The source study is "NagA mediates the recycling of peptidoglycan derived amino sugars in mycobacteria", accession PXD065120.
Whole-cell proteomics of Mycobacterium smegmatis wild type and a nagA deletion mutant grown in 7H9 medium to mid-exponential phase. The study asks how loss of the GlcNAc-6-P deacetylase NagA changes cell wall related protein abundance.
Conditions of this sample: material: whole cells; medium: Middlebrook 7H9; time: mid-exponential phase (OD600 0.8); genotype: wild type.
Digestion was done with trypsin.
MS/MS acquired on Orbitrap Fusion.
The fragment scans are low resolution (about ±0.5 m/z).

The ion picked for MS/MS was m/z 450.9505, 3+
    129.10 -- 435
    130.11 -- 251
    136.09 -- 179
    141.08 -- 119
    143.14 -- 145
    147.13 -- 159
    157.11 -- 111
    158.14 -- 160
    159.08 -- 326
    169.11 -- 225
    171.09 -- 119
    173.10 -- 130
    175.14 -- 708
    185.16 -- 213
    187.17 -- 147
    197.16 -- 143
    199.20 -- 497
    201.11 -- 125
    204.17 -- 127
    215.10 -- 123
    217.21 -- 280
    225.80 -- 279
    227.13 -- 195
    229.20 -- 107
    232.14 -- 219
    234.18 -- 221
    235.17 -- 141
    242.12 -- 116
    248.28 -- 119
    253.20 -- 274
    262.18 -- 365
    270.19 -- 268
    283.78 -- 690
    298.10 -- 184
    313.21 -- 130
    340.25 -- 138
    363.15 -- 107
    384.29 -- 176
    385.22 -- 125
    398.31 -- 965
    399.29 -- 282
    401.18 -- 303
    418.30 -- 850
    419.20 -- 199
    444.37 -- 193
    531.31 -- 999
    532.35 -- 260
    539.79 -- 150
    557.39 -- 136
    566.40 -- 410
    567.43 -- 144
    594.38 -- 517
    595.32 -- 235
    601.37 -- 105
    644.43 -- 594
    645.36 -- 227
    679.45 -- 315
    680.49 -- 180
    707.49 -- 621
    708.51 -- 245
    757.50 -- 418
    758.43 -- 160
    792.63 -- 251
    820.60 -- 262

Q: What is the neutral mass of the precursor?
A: (m/z − 1.00728) × 3 = 1349.830 Da.

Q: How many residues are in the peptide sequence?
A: It contains 11 residues.

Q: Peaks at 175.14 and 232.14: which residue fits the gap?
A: The two peaks differ by 57.00; this matches glycine (G), residue mass 57.02.

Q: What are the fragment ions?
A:
157.11,y1-H2O
158.14,y1-NH3
159.08,W immonium
175.14,y1
215.10,y2-NH3
232.14,y2
248.28,b4^2
253.20,b2-NH3
270.19,b2
398.31,b3
399.29,b3 M+1
418.30,y3
419.20,y3 M+1
531.31,y4
532.35,y4 M+1
594.38,b5
595.32,b5 M+1
644.43,y5
645.36,y5 M+1
707.49,b6
708.51,b6 M+1
757.50,y6
758.43,y6 M+1
820.60,b7

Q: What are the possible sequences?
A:
1. LRQPVLLIWGR (0.99)